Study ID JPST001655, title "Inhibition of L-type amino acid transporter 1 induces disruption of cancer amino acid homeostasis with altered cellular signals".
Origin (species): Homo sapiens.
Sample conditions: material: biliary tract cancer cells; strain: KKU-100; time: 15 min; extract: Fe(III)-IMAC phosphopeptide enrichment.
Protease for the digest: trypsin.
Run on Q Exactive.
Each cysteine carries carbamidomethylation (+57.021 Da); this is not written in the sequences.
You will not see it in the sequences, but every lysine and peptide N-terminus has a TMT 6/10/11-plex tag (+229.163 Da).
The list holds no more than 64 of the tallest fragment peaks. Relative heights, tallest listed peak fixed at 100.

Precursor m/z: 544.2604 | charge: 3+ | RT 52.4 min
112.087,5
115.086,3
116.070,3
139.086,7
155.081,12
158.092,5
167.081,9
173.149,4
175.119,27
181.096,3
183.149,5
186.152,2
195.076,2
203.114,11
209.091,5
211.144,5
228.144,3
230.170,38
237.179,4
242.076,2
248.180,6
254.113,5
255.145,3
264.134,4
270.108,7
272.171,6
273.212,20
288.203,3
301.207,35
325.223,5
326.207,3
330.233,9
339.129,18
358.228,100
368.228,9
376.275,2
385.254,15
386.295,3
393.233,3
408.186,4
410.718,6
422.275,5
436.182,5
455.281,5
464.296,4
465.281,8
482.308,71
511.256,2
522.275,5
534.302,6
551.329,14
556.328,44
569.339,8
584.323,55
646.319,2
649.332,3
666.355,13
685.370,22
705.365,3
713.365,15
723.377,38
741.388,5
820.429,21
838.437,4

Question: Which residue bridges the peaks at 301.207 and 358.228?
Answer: Observed 57.021, residue mass 57.021, matched to glycine (G).

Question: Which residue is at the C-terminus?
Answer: R = arginine.

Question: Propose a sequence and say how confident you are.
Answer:
1. AGPEEPGDS(+79.97)PPLR | 99%

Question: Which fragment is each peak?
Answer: 175.119 y1 | 288.203 y2 | 385.254 y3 | 482.308 y4 | 301.207 b1 | 358.228 b2 | 455.281 b3 | 584.323 b4 | 713.365 b5 | 158.092 y1-NH3 | 368.228 y3-NH3 | 464.296 y4-H2O | 465.281 y4-NH3 | 551.329 y5-H3PO4 | 666.355 y6-H3PO4 | 723.377 y7-H3PO4 | 820.429 y8-H3PO4 | 410.718 y8-H3PO4++ | 273.212 a1 | 330.233 a2 | 556.328 a4 | 685.370 a5 | 155.081 internal-GP | 183.149 internal-PL-CO | 211.144 internal-PL | 270.108 internal-PGD | 112.087 R-NH3 immonium | 230.170 tag ion

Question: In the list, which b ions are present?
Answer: b1, b2, b3, b4 and b5.

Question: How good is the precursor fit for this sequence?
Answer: Referenced to the computed m/z of 544.2607, the error is -0.5 ppm.